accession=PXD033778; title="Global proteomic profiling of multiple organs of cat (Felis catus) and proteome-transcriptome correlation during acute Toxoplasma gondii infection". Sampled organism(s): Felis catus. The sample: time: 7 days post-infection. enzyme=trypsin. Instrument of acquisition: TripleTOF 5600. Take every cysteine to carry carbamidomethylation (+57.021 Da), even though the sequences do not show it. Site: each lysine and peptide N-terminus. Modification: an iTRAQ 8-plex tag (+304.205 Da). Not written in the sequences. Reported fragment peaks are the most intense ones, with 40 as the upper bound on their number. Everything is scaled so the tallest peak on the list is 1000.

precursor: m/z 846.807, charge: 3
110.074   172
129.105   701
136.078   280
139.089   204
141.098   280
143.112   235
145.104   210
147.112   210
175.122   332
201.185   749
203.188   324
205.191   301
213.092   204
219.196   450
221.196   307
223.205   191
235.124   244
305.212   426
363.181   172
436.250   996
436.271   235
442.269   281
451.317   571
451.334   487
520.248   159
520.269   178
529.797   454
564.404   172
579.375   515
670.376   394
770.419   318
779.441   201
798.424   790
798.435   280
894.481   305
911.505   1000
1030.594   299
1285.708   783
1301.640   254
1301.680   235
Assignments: y1 +K (451.317) | y3 +GA (579.375) | y5 +AE (779.441) | y6 +D (894.481) | b1 +M (436.250) | b3 +PH (670.376) | b4 +Q (798.424) | b5 +L (911.505) | b6²⁺ +F (529.797) | b9 +IGG (1285.708) | immonium H (110.074) | tag ion (305.212)
Putative peptide: MPHQLFIGGLFVDAEGAK (0.99)
Modifications: only the fixed ones
Elemental formula: C103[13C]14H184N28[15N]2O30S
Calculated monoisotopic mass: 2537.3926 Da
Share of listed intensity explained: 44%
Bond coverage: 10 of 17
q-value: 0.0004
Source protein: 10-formyltetrahydrofolate dehydrogenase (ALDH1L1, A0ABI7XFW3)
Position in protein: 420-437
Protein's organism: Felis catus
Order not shown by the fragments: P2-H3, I7-G9, L10-V12, A14-E15, G16-A17